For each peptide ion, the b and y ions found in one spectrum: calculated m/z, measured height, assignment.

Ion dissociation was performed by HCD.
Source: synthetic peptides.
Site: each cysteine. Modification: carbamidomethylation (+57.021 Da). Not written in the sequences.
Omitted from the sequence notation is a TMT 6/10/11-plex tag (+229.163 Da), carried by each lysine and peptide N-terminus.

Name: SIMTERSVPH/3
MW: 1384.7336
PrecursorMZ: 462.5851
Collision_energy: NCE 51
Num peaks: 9
156.077 100 y(1)+
253.130 14 y(2)+
317.202 45 b(1)+
430.286 33 b(2)+
474.263 21 b(6)++
517.779 4 b(7)++
561.327 17 b(3)+
662.374 9 b(4)+
791.417 6 b(5)+

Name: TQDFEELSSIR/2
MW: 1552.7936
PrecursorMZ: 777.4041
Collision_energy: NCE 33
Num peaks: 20
175.119 58 y(1)+
288.203 7 y(2)+
331.218 28 b(1)+
375.235 8 y(3)+
459.276 15 b(2)+
462.267 8 y(4)+
574.303 100 b(3)+
575.351 35 y(5)+
704.394 25 y(6)+
721.372 19 b(4)+
833.436 7 y(7)+
850.414 37 b(5)+
979.457 55 b(6)+
980.505 85 y(8)+
1092.541 20 b(7)+
1095.532 15 y(9)+
1179.573 10 b(8)+
1223.590 20 y(10)+
1266.605 9 b(9)+
1379.689 11 b(10)+

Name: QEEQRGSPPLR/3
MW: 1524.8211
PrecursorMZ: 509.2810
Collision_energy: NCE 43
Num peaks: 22
175.119 80 y(1)+
241.658 9 y(4)++
285.174 2 y(5)++
288.203 2 y(2)+
358.229 23 b(1)+
385.256 15 y(3)+
391.735 1 y(7)++
450.740 6 b(5)++
455.764 35 y(8)++
479.251 9 b(6)++
482.309 38 y(4)+
487.271 36 b(2)+
520.286 9 y(9)++
522.767 100 b(7)++
569.341 10 y(5)+
571.294 8 b(8)++
584.807 5 y(10)++
616.314 32 b(3)+
619.820 14 b(9)++
626.362 35 y(6)+
676.362 13 b(10)++
744.373 7 b(4)+

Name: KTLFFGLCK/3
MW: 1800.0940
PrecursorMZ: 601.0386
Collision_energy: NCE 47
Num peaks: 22
268.657 3 y(2)++
294.218 26 b(1)++
344.742 100 b(2)++
376.276 62 y(1)+
401.284 87 b(3)++
474.818 45 b(4)++
536.306 74 y(2)+
548.352 20 b(5)++
576.863 30 b(6)++
587.428 35 b(1)+
633.405 3 b(7)++
649.390 14 y(3)+
688.476 22 b(2)+
706.412 47 y(4)+
801.560 19 b(3)+
853.480 24 y(5)+
948.628 12 b(4)+
1000.549 12 y(6)+
1095.697 3 b(5)+
1113.633 4 y(7)+
1152.718 9 b(6)+
1214.681 3 y(8)+

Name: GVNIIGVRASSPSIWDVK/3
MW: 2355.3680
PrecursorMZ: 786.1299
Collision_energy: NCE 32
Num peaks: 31
287.192 6 b(1)+
376.276 32 y(1)+
386.260 9 b(2)+
475.344 93 y(2)+
500.303 7 b(3)+
519.835 18 b(8)++
537.313 9 y(7)++
555.353 4 b(9)++
590.371 19 y(3)+
598.869 4 b(10)++
613.387 9 b(4)+
642.385 15 b(11)++
690.912 2 b(12)++
726.471 14 b(5)+
734.428 15 b(13)++
737.914 2 y(11)++
776.450 47 y(4)+
783.493 8 b(6)+
790.970 16 b(14)++
815.959 6 y(13)++
872.501 9 y(14)++
882.561 5 b(7)+
884.009 8 b(15)++
889.534 4 y(5)+
929.043 3 y(15)++
941.523 100 b(16)++
976.567 3 y(6)+
986.065 12 y(16)++
991.057 13 b(17)++
1073.619 12 y(7)+
1318.720 3 y(10)+

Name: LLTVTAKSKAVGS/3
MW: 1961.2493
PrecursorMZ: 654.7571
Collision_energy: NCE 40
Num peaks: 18
343.254 100 b(1)+
456.338 56 b(2)+
557.386 41 b(3)+
567.866 7 y(7)++
593.402 12 b(7)++
603.385 14 y(8)++
636.918 7 b(8)++
653.908 11 y(9)++
656.454 23 b(4)+
690.435 9 y(5)+
703.443 17 y(10)++
753.966 31 y(11)++
757.502 15 b(5)+
777.467 27 y(6)+
810.508 33 y(12)++
828.539 10 b(6)+
1134.725 4 y(7)+
1306.809 10 y(9)+

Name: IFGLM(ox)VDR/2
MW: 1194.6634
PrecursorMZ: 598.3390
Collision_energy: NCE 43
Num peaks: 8
175.119 100 y(1)+
290.146 8 y(2)+
343.254 43 b(1)+
389.214 9 y(3)+
490.323 19 b(2)+
547.344 57 b(3)+
660.428 38 b(4)+
807.464 2 b(5)+

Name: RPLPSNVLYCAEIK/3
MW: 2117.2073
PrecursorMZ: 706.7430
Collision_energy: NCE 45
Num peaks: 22
193.639 1 b(1)++
298.708 5 b(3)++
347.234 4 b(4)++
376.276 74 y(1)+
386.271 23 b(1)+
390.750 16 b(5)++
447.772 100 b(6)++
489.360 43 y(2)+
497.306 30 b(7)++
553.848 14 b(8)++
596.408 6 b(3)+
618.402 23 y(3)+
635.379 3 b(9)++
689.440 27 y(4)+
780.493 10 b(5)+
849.470 20 y(5)+
894.536 63 b(6)+
993.604 14 b(7)+
1012.534 9 y(6)+
1106.688 7 b(8)+
1125.618 2 y(7)+
1269.752 2 b(9)+